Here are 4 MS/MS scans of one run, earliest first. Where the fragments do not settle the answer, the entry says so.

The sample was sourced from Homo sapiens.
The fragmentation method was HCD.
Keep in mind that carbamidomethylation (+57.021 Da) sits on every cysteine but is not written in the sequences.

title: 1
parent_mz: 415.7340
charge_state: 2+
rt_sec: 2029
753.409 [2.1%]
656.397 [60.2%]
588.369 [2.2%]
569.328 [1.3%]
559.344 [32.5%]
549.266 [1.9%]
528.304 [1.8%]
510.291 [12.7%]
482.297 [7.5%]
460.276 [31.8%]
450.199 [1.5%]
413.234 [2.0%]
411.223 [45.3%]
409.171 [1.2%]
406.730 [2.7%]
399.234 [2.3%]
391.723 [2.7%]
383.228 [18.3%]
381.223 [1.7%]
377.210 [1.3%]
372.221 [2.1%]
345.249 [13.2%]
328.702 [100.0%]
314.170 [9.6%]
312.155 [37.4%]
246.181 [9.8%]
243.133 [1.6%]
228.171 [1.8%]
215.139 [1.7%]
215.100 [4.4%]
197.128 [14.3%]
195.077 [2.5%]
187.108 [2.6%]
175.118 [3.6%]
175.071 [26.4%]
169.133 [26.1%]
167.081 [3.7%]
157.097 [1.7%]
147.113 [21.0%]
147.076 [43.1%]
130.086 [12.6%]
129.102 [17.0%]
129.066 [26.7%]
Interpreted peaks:
mz,ion
147.113,y1+
246.181,y2+
345.249,y3+
460.276,y4+
559.344,y5+
656.397,y6+
328.702,y6++
372.221,y7++
175.071,b2+
129.102,y1-H2O+
130.086,y1-NH3+
228.171,y2-H2O+
147.076,a2+
406.730,p-H2O++
169.133,PV-CO internal
197.128,PV internal
312.155,PVD internal
314.170,VDV internal
411.223,PVDV internal
510.291,PVDVV internal
Proposed sequence: SSPVDVVK
Estimated probability: 0.99
Modifications: none | Mass error: -1.3 ppm | Measured neutral mass: 829.453 Da

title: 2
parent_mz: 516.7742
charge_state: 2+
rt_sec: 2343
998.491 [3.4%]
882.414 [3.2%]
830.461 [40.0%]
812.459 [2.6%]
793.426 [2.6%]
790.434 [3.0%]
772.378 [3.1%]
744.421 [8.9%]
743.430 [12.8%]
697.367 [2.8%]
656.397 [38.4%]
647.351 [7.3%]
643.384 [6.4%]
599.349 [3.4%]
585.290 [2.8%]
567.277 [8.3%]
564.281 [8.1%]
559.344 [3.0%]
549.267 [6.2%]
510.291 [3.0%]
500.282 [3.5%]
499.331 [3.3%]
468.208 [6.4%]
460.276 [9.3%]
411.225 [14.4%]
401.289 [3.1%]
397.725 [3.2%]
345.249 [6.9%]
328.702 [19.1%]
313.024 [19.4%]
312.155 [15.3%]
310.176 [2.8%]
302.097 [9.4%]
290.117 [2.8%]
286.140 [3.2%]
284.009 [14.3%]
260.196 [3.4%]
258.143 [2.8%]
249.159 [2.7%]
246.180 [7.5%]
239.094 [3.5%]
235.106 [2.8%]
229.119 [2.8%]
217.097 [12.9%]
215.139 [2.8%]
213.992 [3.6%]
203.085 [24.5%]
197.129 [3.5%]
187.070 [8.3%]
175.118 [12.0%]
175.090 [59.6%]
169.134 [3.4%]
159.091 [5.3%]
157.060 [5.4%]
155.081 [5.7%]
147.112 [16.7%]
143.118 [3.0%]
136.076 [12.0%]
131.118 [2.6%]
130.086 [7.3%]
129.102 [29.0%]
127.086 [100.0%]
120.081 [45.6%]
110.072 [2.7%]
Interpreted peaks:
mz,ion
147.112,y1+
246.180,y2+
345.249,y3+
460.276,y4+
559.344,y5+
656.397,y6+
328.702,y6++
743.430,y7+
830.461,y8+
203.085,b2+
290.117,b3+
129.102,y1-H2O+
130.086,y1-NH3+
175.090,a2+
312.155,PVD internal
411.225,PVDV internal
510.291,PVDVV internal
Proposed sequence: AMSSPVDVVK
Estimated probability: 0.99
Modifications: none | Mass error: +1.7 ppm | Measured neutral mass: 1031.534 Da

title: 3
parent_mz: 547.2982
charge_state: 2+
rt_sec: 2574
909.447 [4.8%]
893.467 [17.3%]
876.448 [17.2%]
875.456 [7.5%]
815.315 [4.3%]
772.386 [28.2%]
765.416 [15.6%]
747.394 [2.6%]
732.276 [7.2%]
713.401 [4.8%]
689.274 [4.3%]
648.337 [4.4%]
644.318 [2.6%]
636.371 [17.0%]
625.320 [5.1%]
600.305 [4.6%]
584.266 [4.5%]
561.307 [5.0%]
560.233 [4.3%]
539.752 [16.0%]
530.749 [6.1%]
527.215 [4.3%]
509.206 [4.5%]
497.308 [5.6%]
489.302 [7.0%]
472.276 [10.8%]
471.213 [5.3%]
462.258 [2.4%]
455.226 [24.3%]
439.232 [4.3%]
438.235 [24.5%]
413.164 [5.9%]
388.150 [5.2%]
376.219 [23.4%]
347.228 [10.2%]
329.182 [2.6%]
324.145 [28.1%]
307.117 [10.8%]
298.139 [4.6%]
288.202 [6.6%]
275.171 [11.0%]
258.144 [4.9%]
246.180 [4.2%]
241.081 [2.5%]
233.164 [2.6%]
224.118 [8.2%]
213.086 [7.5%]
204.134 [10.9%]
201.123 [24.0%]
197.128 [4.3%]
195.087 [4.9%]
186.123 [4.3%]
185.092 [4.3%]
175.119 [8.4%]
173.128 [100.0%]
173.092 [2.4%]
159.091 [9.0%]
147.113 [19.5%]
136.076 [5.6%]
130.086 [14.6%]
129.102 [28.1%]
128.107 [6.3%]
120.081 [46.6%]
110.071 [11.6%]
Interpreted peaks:
mz,ion
147.113,y1+
204.134,y2+
275.171,y3+
376.219,y4+
489.302,y5+
636.371,y6+
765.416,y7+
893.467,y8+
201.123,b2+
329.182,b3+
129.102,y1-H2O+
130.086,y1-NH3+
186.123,y2-H2O+
258.144,y3-NH3+
472.276,y5-NH3+
875.456,y8-H2O+
876.448,y8-NH3+
438.235,y8-H2O++
173.128,a2+
173.092,TA internal
120.081,F immonium
Proposed sequence: TVQEFLTAGK
Estimated probability: 0.99
Modifications: none | Mass error: +0.3 ppm | Measured neutral mass: 1092.582 Da

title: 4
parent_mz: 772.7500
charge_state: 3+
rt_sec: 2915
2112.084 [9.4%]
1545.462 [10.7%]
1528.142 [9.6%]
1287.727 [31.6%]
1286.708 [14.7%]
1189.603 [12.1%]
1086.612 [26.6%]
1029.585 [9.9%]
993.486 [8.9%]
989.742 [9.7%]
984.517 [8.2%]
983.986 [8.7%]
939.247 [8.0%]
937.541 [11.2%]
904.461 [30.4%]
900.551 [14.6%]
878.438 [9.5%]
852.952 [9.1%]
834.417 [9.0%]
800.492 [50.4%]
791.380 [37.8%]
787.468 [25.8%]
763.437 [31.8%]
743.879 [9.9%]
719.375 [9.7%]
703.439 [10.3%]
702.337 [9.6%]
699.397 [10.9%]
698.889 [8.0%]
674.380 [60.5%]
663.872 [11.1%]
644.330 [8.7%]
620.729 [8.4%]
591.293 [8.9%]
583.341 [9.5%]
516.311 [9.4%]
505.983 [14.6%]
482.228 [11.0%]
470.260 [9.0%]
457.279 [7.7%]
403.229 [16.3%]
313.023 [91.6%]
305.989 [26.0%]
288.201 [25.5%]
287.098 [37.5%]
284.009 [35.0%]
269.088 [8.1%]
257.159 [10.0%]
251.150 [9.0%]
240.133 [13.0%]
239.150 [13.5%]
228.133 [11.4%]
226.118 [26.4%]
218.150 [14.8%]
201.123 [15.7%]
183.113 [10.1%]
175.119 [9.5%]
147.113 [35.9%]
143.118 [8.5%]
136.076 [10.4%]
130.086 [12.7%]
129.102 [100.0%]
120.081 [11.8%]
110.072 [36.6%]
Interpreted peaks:
mz,ion
147.113,y1+
218.150,y2+
403.229,y4+
516.311,y5+
674.380,y7+
787.468,y8+
900.551,y9+
1029.585,y10+
1086.612,y11+
1286.708,y13+
644.330,b11++
129.102,y1-H2O+
130.086,y1-NH3+
201.123,y2-NH3+
698.889,y14-H2O++
763.437,y15-NH3++
457.279,KQSL internal
699.397,y14-H2O++ M+1
Proposed sequence: WKMN[Deamidated]GRKQSLGELIGTLNAAK
Estimated probability: 0.80
Runners-up: WKMNGRKQ[Deamidated]SLGELIGTLNAAK (0.15)
Too few site-determining ions to place the modification firmly.
Measured neutral mass: 2315.228 Da